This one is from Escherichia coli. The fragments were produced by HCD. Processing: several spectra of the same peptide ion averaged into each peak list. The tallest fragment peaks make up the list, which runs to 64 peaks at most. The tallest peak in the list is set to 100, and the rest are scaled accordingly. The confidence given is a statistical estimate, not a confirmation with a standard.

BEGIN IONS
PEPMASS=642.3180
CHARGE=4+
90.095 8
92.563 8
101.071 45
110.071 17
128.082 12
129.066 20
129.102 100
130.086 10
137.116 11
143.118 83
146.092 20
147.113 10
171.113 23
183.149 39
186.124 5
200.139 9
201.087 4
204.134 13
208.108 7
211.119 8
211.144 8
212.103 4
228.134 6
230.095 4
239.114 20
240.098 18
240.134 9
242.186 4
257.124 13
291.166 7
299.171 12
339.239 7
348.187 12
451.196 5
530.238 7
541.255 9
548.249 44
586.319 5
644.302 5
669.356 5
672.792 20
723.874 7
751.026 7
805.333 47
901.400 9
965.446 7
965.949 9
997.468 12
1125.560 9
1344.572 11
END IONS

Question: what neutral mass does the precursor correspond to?
2565.243 Da, found by subtracting 1.00728 from the m/z and multiplying the difference by 4.

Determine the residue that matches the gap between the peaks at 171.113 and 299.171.
The residue matching the gap of 128.058 is glutamine (Q), residue mass 128.059.

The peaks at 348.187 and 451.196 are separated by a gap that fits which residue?
With a residue mass of 103.009, cysteine (C) matches the gap of 103.009.

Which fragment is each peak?
129.102 = y1-H2O, 143.118 = a2, 805.333 = y8, 101.071 = immonium Q, 548.249 = y6, 183.149 = internal-PI-CO, 171.113 = b2, 672.792 = y13++, 204.134 = y2, 257.124 = internal-QQ, 348.187 = y4, 299.171 = b3, 1344.572 = y13, 130.086 = y1-NH3, 147.113 = y1, 965.949 = y18++ iso1, 901.400 = y17++, 200.139 = internal-KA, 211.144 = internal-PI, 339.239 = internal-PIK, 291.166 = y3, 965.446 = y18++, 530.238 = y6-H2O, 228.134 = internal-VQ, 451.196 = y5, 186.124 = y2-H2O, 242.186 = internal-IK, 201.087 = internal-AE

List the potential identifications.
AVQQPIKAEEKPGRNDPC[+57.0215]PCGSGK (confidence 99%)

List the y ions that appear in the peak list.
y1, y2, y3, y4, y5, y6, y8, y13, y17 and y18.

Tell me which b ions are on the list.
b2 and b3.

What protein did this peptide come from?
Uncharacterized protein YecA (yecA, P0AD05), residues 190 to 213.